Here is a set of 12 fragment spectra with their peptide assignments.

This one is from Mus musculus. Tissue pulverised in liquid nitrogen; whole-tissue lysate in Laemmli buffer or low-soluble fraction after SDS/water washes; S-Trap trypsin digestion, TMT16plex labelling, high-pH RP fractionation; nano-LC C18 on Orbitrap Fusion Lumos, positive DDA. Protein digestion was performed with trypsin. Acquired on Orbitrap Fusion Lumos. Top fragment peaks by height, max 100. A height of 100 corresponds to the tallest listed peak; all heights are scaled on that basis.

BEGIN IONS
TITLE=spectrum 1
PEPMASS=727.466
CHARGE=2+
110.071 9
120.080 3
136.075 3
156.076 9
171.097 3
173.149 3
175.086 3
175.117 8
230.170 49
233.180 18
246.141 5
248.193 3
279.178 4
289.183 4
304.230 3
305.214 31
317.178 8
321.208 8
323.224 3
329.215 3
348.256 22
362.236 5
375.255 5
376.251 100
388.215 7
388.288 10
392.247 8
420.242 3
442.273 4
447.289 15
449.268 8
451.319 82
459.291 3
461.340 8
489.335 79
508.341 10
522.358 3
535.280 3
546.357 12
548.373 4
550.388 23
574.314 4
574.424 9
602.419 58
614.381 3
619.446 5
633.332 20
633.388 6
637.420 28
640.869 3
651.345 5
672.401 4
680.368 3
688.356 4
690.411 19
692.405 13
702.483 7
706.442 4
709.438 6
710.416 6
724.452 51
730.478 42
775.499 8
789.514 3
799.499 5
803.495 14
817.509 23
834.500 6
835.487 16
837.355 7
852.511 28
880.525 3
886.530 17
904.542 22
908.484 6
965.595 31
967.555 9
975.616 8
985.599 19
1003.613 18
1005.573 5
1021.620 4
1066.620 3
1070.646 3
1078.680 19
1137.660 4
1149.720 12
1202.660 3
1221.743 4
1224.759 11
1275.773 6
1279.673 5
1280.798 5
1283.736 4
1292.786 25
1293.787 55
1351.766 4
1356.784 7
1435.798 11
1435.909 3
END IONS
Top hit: (tmtpro)-ALLQSSVK(tmtpro) 99%
Chemical formula: C53[13C]14H118N12[15N]4O18; Explained intensity: 57%; Bond coverage: 7 of 7; Observed mass: 1452.917 Da
Annotation: 305.214 (whole tag) | 348.256 (a1) | 376.251 (b1) | 451.319 (y1) | 461.340 (a2) | 489.335 (b2) | 550.388 (y2) | 574.424 (a3) | 602.419 (b3) | 637.420 (y3) | 702.483 (a4) | 706.442 (y4-18) | 724.452 (y4) | 730.478 (b4) | 789.514 (a5) | 799.499 (b5-18) | 817.509 (b5) | 834.500 (y5-18) | 835.487 (y5-17) | 852.511 (y5) | 886.530 (b6-18) | 904.542 (b6) | 965.595 (y6) | 975.616 (a7) | 985.599 (b7-18) | 1003.613 (b7) | 1078.680 (y7)

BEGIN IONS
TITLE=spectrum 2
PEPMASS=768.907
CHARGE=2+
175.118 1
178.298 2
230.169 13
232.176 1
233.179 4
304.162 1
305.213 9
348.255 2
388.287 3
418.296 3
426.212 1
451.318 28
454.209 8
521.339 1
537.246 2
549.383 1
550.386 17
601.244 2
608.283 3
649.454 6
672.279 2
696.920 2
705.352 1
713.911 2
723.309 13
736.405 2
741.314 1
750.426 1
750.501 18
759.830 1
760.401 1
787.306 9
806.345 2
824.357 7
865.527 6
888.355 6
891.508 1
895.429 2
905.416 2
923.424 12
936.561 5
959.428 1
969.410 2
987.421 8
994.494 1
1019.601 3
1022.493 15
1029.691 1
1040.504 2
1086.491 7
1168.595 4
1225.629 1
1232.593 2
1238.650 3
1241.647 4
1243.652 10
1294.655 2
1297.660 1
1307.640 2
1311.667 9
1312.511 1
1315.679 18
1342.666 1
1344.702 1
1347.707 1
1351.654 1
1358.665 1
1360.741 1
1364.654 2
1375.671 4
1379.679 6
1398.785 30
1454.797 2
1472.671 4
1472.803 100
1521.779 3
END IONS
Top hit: [+304.2071]-C[+45.9877]M[+15.9949]ADTVVK[+304.2071] 90%
Observed mass: 1535.799 Da
Annotation: 305.213 (whole tag) | 426.212 (a1) | 451.318 (y1) | 454.209 (b1) | 537.246 (b2-64) | 550.386 (y2) | 601.244 (b2) | 608.283 (b3-64) | 649.454 (y3) | 672.279 (b3) | 723.309 (b4-64) | 750.501 (y4) | 787.306 (b4) | 824.357 (b5-64) | 865.527 (y5) | 888.355 (b5) | 923.424 (b6-64) | 936.561 (y6) | 959.428 (a6) | 969.410 (b6-18) | 987.421 (b6) | 1019.601 (y7-64) | 1022.493 (b7-64) | 1086.491 (b7)

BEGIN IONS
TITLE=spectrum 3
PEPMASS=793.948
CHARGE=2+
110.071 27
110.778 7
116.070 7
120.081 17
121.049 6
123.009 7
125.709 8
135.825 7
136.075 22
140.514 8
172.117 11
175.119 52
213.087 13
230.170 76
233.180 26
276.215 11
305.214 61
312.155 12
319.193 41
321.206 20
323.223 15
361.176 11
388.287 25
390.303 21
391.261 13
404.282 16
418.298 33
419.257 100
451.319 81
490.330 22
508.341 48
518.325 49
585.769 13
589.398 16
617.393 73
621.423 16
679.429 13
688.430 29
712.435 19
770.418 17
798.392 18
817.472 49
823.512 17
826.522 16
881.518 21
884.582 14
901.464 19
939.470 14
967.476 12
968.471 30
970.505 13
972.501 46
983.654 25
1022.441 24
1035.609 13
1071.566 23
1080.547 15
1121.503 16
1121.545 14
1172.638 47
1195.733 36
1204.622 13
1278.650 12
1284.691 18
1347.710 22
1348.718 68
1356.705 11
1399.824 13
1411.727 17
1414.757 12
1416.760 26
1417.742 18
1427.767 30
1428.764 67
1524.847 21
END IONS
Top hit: [+304.2071]-NVVAEC[+45.9877]LGK[+304.2071] 90%
Observed mass: 1585.881 Da
Annotation: 305.214 (whole tag) | 391.261 (a1) | 419.257 (b1) | 451.319 (y1) | 490.330 (a2) | 508.341 (y2) | 518.325 (b2) | 589.398 (a3) | 617.393 (b3) | 621.423 (y3) | 688.430 (b4) | 770.418 (y4) | 817.472 (b5) | 970.505 (y6)

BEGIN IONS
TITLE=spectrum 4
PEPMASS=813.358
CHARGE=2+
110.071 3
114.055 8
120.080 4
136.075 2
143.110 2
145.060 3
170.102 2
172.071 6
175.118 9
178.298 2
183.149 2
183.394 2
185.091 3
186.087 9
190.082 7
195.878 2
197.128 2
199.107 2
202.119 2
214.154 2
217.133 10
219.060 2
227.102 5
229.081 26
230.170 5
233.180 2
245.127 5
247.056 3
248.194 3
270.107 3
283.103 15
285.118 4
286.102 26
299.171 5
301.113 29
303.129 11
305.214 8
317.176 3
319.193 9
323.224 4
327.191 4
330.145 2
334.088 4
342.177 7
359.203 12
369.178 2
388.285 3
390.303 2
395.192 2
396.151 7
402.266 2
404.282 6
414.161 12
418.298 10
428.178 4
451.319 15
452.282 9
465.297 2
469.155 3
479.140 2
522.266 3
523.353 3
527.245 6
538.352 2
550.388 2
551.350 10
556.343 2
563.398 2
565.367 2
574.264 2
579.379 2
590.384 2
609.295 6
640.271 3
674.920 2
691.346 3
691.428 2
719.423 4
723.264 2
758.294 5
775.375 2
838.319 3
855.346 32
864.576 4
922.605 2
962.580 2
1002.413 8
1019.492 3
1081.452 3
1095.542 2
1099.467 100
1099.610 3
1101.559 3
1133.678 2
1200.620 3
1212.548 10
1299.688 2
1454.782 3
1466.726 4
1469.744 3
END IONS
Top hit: [+42.0106]-ADGQLPFPC[+45.9877]SYPSR 90%
Observed mass: 1624.701 Da
Annotation: 114.055 (b1) | 120.080 (immonium F) | 136.075 (immonium Y) | 175.118 (y1) | 185.091 (int(PS)) | 186.087 (int(GQ)) | 219.060 (int(PC[+45.9877]-28)) | 229.081 (b2) | 245.127 (y2-17) | 247.056 (int(PC[+45.9877])) | 286.102 (b3) | 299.171 (int(GQL)) | 301.113 (int(DGQ)) | 334.088 (int(PC[+45.9877]S)) | 342.177 (y3-17) | 359.203 (y3) | 396.151 (b4-18) | 414.161 (b4) | 428.178 (y7^2) | 522.266 (y4) | 527.245 (b5) | 609.295 (y5) | 758.294 (y6) | 838.319 (y7-17) | 855.346 (y7) | 1002.413 (y8) | 1081.452 (y9-18) | 1099.467 (y9) | 1212.548 (y10)

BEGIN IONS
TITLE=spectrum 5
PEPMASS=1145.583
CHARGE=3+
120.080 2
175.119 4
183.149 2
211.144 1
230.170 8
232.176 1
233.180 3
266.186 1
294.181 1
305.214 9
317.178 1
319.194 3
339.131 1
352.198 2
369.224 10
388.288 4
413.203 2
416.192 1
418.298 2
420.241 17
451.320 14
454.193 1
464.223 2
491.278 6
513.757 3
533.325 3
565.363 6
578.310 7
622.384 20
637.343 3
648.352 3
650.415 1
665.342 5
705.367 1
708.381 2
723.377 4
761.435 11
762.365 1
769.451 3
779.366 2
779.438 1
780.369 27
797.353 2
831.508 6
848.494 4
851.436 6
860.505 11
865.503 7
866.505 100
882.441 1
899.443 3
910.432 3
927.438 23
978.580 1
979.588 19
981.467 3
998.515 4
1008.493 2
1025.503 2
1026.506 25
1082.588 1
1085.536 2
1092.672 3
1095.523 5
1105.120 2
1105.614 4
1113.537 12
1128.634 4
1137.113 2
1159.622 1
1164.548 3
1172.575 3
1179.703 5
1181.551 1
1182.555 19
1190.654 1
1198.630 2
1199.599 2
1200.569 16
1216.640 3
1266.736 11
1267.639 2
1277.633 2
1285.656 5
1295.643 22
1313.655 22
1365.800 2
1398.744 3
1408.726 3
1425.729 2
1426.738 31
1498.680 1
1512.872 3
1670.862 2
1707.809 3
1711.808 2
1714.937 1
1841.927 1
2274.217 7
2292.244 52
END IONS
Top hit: (tmtpro)-LDLDVPDSGPPVFAPLSDISEDQPQEPPR 99%
Chemical formula: C146[13C]7H237N35[15N]2O52; Explained intensity: 10%; Bond coverage: 11 of 28; Observed mass: 3433.727 Da
Annotation: 120.080 (immonium F) | 175.119 (y1) | 305.214 (whole tag) | 352.198 (y3-17) | 369.224 (y3) | 418.298 (b1) | 533.325 (b2) | 705.367 (y6-18) | 723.377 (y6) | 761.435 (b4) | 851.436 (y7) | 860.505 (b5) | 1159.622 (b8) | 1198.630 (b9-18) | 1216.640 (b9) | 1707.809 (y15)

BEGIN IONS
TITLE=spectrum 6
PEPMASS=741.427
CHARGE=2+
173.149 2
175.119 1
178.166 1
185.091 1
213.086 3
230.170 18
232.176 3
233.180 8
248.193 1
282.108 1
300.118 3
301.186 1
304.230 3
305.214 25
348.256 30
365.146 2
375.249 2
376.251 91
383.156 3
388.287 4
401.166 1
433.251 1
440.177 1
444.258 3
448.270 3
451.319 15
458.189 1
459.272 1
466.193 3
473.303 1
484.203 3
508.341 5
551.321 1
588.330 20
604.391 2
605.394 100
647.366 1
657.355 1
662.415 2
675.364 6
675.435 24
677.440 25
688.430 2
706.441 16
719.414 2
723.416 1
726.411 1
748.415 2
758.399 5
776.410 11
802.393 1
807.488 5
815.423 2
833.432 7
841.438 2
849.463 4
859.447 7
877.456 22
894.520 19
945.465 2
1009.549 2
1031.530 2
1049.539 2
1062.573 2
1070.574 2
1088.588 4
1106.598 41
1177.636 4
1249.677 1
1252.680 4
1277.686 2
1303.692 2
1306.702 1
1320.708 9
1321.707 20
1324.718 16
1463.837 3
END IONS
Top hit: (tmtpro)-APDSTTPGK(tmtpro) 99%
Chemical formula: C52[13C]14H110N12[15N]4O21; Explained intensity: 68%; Bond coverage: 8 of 8; Observed mass: 1480.839 Da
Annotation: 185.091 (int(PD-28)) | 213.086 (int(PD)) | 282.108 (int(PDS-18)) | 300.118 (int(PDS)) | 305.214 (whole tag) | 348.256 (a1) | 376.251 (b1) | 401.166 (int(PDST)) | 451.319 (y1) | 473.303 (b2) | 508.341 (y2) | 588.330 (b3) | 605.394 (y3) | 647.366 (a4) | 657.355 (b4-18) | 675.364 (b4) | 688.430 (y4-18) | 706.441 (y4) | 748.415 (a5) | 758.399 (b5-18) | 776.410 (b5) | 807.488 (y5) | 849.463 (a6) | 859.447 (b6-18) | 877.456 (b6) | 894.520 (y6) | 1009.549 (y7) | 1031.530 (b8) | 1088.588 (y8-18) | 1106.598 (y8)

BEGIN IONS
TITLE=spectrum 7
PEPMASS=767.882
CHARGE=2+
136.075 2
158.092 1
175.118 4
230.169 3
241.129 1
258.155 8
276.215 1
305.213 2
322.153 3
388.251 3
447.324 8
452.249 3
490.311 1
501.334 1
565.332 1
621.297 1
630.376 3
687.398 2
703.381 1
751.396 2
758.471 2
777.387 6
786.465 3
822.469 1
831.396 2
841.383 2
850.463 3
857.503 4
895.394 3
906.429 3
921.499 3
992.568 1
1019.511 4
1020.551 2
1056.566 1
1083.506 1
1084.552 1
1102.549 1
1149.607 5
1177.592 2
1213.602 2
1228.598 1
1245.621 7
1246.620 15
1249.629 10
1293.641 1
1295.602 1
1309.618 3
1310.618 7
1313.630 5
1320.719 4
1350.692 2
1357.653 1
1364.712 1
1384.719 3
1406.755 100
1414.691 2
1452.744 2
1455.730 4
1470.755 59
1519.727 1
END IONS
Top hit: (tmtpro)-M(ox)IEGVAYEM(ox)R 90%
Chemical formula: C59[13C]7H108N14[15N]2O21S2; Explained intensity: 22%; Bond coverage: 9 of 9; Observed mass: 1533.749 Da
Annotation: 136.075 (immonium Y) | 158.092 (y1-17) | 175.118 (y1) | 258.155 (y2-64) | 305.213 (whole tag) | 322.153 (y2) | 452.249 (b1) | 501.334 (b2-64) | 565.332 (b2) | 621.297 (y5-64) | 630.376 (b3-64) | 687.398 (b4-64) | 751.396 (b4) | 777.387 (y7-64) | 786.465 (b5-64) | 822.469 (a5) | 841.383 (y7) | 850.463 (b5) | 857.503 (b6-64) | 906.429 (y8-64) | 921.499 (b6) | 1019.511 (y9-64) | 1056.566 (a7) | 1083.506 (y9) | 1084.552 (b7) | 1149.607 (b8-64) | 1213.602 (b8)

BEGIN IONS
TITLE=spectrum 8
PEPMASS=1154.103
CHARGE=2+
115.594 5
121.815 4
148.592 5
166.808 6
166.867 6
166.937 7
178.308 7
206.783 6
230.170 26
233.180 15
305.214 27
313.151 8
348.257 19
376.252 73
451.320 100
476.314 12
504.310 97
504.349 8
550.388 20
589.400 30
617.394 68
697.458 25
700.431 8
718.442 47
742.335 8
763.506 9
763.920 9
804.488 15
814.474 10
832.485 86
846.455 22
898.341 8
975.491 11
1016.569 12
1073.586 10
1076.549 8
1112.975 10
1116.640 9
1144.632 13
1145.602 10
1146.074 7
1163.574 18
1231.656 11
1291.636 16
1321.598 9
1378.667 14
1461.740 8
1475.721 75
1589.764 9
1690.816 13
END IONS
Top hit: [+304.2071]-AQITNPSGASTEC[+45.9877]FVK[+304.2071] 90%
Observed mass: 2306.191 Da
Annotation: 305.214 (whole tag) | 313.151 (int(TNP)) | 348.257 (a1) | 376.252 (b1) | 451.320 (y1) | 476.314 (a2) | 504.310 (b2) | 550.388 (y2) | 589.400 (a3) | 617.394 (b3) | 697.458 (y3) | 700.431 (b4-18) | 718.442 (b4) | 804.488 (a5) | 814.474 (b5-18) | 832.485 (b5) | 846.455 (y4) | 975.491 (y5) | 1016.569 (b7) | 1073.586 (b8) | 1076.549 (y6) | 1116.640 (a9) | 1144.632 (b9) | 1163.574 (y7) | 1231.656 (b10) | 1291.636 (y9) | 1378.667 (y10) | 1461.740 (b12) | 1475.721 (y11) | 1589.764 (y12) | 1690.816 (y13)

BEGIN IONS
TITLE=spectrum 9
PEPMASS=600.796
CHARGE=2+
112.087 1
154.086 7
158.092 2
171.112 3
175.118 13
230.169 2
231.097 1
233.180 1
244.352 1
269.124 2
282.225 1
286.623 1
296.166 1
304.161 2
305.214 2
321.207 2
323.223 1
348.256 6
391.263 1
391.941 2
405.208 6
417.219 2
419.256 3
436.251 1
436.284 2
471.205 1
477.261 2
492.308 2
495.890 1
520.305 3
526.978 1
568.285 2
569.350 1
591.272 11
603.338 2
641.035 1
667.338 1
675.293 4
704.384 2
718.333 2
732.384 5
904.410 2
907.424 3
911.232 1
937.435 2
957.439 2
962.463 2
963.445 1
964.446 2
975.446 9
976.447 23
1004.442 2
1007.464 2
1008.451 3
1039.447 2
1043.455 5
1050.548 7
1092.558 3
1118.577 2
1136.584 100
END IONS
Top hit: (tmtpro)-NTM(ox)ETER 90%
Chemical formula: C41[13C]7H82N12[15N]2O19S; Explained intensity: 17%; Bond coverage: 6 of 6; Observed mass: 1199.577 Da
Annotation: 112.087 (immonium R-17) | 158.092 (y1-17) | 175.118 (y1) | 304.161 (y2) | 305.214 (whole tag) | 391.263 (a1) | 405.208 (y3) | 419.256 (b1) | 492.308 (a2) | 520.305 (b2) | 603.338 (b3-64) | 667.338 (b3) | 718.333 (y6-64) | 732.384 (b4-64) | 1008.451 (b6-18)

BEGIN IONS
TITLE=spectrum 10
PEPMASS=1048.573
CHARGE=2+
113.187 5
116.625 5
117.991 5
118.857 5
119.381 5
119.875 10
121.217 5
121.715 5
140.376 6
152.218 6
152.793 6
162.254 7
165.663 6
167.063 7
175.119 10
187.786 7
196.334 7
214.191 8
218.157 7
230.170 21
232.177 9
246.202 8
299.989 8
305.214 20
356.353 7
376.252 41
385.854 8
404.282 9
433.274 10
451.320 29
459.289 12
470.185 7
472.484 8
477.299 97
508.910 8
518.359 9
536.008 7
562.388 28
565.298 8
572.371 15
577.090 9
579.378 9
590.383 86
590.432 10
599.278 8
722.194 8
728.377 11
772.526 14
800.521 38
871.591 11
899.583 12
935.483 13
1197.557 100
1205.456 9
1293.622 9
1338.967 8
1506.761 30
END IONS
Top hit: [+304.2071]-ATIPLVPNEEC[+45.9877]QK[+304.2071] 90%
Observed mass: 2095.131 Da
Annotation: 305.214 (whole tag) | 376.252 (b1) | 451.320 (y1) | 459.289 (b2-18) | 470.185 (int(PNEE)) | 477.299 (b2) | 562.388 (a3) | 572.371 (b3-18) | 579.378 (y2) | 590.383 (b3) | 599.278 (y7^2) | 728.377 (y3) | 772.526 (a5) | 800.521 (b5) | 871.591 (a6) | 899.583 (b6) | 1197.557 (y7) | 1506.761 (y10)

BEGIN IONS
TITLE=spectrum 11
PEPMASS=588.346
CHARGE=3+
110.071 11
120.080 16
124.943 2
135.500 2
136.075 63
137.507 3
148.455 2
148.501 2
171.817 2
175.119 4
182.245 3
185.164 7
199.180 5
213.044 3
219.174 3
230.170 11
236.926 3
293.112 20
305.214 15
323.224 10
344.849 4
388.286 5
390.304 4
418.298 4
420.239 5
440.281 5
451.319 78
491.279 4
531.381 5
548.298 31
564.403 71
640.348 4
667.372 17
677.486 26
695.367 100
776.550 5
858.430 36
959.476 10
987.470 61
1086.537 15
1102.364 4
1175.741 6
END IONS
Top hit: (tmtpro)-DAGFYEVILK(tmtpro) 99%
Chemical formula: C71[13C]14H133N13[15N]4O22; Explained intensity: 83%; Bond coverage: 9 of 9; Observed mass: 1762.016 Da
Annotation: 120.080 (immonium F) | 136.075 (immonium Y) | 293.112 (int(YE)) | 305.214 (whole tag) | 420.239 (b1) | 451.319 (y1) | 491.279 (b2) | 548.298 (b3) | 564.403 (y2) | 667.372 (a4) | 677.486 (y3) | 695.367 (b4) | 776.550 (y4) | 858.430 (b5) | 959.476 (a6) | 987.470 (b6) | 1086.537 (b7)

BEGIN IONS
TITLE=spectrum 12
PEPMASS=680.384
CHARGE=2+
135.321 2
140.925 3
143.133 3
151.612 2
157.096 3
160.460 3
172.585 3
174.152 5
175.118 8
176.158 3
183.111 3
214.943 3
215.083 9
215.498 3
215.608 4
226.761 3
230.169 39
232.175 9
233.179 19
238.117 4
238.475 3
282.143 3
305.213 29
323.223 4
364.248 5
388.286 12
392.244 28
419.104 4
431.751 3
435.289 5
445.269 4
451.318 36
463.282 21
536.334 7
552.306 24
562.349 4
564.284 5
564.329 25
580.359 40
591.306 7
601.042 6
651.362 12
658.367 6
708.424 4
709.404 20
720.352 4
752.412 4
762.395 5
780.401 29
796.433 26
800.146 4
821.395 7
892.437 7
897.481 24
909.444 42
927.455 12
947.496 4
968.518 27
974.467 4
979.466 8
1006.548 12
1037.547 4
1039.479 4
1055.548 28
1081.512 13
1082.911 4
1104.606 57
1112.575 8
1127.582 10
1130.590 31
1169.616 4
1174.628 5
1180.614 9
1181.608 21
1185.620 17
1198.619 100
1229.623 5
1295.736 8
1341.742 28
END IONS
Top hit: (tmtpro)-SATSEEK(tmtpro) 99%
Chemical formula: C45[13C]14H100N10[15N]4O21; Explained intensity: 38%; Bond coverage: 6 of 6; Observed mass: 1358.753 Da
Annotation: 305.213 (whole tag) | 364.248 (a1) | 392.244 (b1) | 435.289 (a2) | 445.269 (b2-18) | 451.318 (y1) | 463.282 (b2) | 536.334 (a3) | 562.349 (y2-18) | 564.329 (b3) | 580.359 (y2) | 651.362 (b4) | 709.404 (y3) | 752.412 (a5) | 762.395 (b5-18) | 780.401 (b5) | 796.433 (y4) | 897.481 (y5) | 909.444 (b6) | 968.518 (y6)